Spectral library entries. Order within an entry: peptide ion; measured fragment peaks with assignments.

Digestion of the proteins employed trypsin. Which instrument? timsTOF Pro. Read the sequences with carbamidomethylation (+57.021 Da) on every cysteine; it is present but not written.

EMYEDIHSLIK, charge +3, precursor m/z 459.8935
m/z:233.098 intensity:39 annotation:a2
m/z:265.119 intensity:74
m/z:293.114 intensity:17
m/z:330.149 intensity:40
m/z:338.185 intensity:41
m/z:338.198 intensity:16
m/z:366.181 intensity:22
m/z:373.281 intensity:23 annotation:y3
m/z:408.139 intensity:48 annotation:internal YED
m/z:413.244 intensity:27 annotation:y7(2+)
m/z:449.219 intensity:13
m/z:451.265 intensity:56 annotation:internal IHSL
m/z:453.207 intensity:38 annotation:internal DIHS
m/z:477.209 intensity:43
m/z:479.269 intensity:14
m/z:495.220 intensity:58 annotation:internal EDIH
m/z:538.299 intensity:21
m/z:546.234 intensity:13
m/z:548.282 intensity:29
m/z:564.239 intensity:75
m/z:566.291 intensity:41
m/z:579.363 intensity:23 annotation:y5-H2O
m/z:582.252 intensity:53
m/z:597.370 intensity:92 annotation:y5
m/z:597.376 intensity:27
m/z:649.339 intensity:15
m/z:658.277 intensity:26
m/z:659.309 intensity:22
m/z:677.323 intensity:54
m/z:679.378 intensity:13
m/z:695.335 intensity:24
m/z:710.455 intensity:54 annotation:y6
m/z:745.309 intensity:24
m/z:790.429 intensity:29
m/z:825.479 intensity:87 annotation:y7
m/z:840.378 intensity:20
m/z:858.398 intensity:20
m/z:936.513 intensity:99 annotation:y8-H2O
m/z:954.522 intensity:100 annotation:y8
m/z:1117.591 intensity:31 annotation:y9
ID confidence: 99%

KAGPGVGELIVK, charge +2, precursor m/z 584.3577
m/z:246.184 intensity:8 annotation:y2
m/z:257.161 intensity:3 annotation:b3
m/z:271.181 intensity:3
m/z:382.213 intensity:4
m/z:405.733 intensity:3
m/z:472.346 intensity:5 annotation:y4
m/z:484.789 intensity:5 annotation:y10(2+)
m/z:510.306 intensity:3 annotation:b6
m/z:511.300 intensity:3 annotation:b11(2+)
m/z:525.299 intensity:4
m/z:553.304 intensity:3
m/z:567.324 intensity:2 annotation:b7
m/z:567.841 intensity:3
m/z:582.323 intensity:4
m/z:592.302 intensity:3
m/z:610.327 intensity:3
m/z:658.408 intensity:13 annotation:y6
m/z:658.437 intensity:3
m/z:666.374 intensity:6
m/z:682.355 intensity:3
m/z:696.366 intensity:18 annotation:b8
m/z:723.401 intensity:4
m/z:781.441 intensity:2
m/z:792.422 intensity:3 annotation:b9-NH3
m/z:809.449 intensity:26 annotation:b9
m/z:810.476 intensity:4
m/z:814.496 intensity:6 annotation:y8
m/z:823.462 intensity:3
m/z:853.536 intensity:3
m/z:894.546 intensity:3 annotation:y9-NH3
m/z:911.555 intensity:5 annotation:y9
m/z:911.561 intensity:5
m/z:922.531 intensity:13 annotation:b10
m/z:968.577 intensity:17 annotation:y10
m/z:969.598 intensity:3
m/z:1021.605 intensity:9 annotation:b11
m/z:1039.621 intensity:3 annotation:y11
m/z:1040.623 intensity:4
m/z:1150.684 intensity:9
m/z:1167.706 intensity:100 annotation:precursor
ID confidence: 99%